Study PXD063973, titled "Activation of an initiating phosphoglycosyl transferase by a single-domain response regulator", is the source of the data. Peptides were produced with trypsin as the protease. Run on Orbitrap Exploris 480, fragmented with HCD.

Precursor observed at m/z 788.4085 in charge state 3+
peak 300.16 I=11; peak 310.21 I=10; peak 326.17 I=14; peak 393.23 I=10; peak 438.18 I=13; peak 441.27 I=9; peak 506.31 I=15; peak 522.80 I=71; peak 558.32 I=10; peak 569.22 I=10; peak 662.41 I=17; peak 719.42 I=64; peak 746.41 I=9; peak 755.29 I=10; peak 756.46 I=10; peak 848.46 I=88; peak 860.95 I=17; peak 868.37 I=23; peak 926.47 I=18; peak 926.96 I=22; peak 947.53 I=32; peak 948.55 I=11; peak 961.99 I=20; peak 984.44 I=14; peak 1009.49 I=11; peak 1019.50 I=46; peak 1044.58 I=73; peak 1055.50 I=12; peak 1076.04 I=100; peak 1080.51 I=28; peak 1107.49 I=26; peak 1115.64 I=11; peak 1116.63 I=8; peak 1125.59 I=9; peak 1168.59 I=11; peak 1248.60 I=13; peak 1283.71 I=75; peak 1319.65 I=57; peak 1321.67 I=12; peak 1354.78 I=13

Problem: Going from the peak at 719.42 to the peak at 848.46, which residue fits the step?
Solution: The gap is 129.04, which matches glutamate (E), residue mass 129.04.

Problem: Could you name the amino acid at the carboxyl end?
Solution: Residue: arginine (R).

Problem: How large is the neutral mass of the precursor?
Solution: That works out to 2362.204 Da: (m/z − 1.00728) × 3.

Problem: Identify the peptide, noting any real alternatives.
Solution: LVLDAMGGDHAPAAPVEGGVLFAR
Chance of being right: 99%

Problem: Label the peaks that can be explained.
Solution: internal LDA (300.16) | internal PVE (326.17) | y3+ (393.23) | b4+ (441.27) | y4+ (506.31) | y10++ (522.80) | y11++ (558.32) | y6+ (662.41) | y7+ (719.42) | y15++ (746.41) | y8+ (848.46) | y18++ (860.95) | y19++ (926.47) | y9+ (947.53) | y20++ (961.99) | b10+ (1009.49) | y21++ (1019.50) | y10+ (1044.58) | y22++ (1076.04) | b11+ (1080.51) | y11+ (1115.64) | y23++ (1125.59) | b13+ (1248.60) | y13+ (1283.71) | b14+ (1319.65) | y14+ (1354.78)

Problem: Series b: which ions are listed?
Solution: b4, b10, b11, b13 and b14.

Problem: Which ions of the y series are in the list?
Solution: y3, y4, y6, y7, y8, y9, y10, y11, y13, y14, y15, y18, y19, y20, y21, y22 and y23.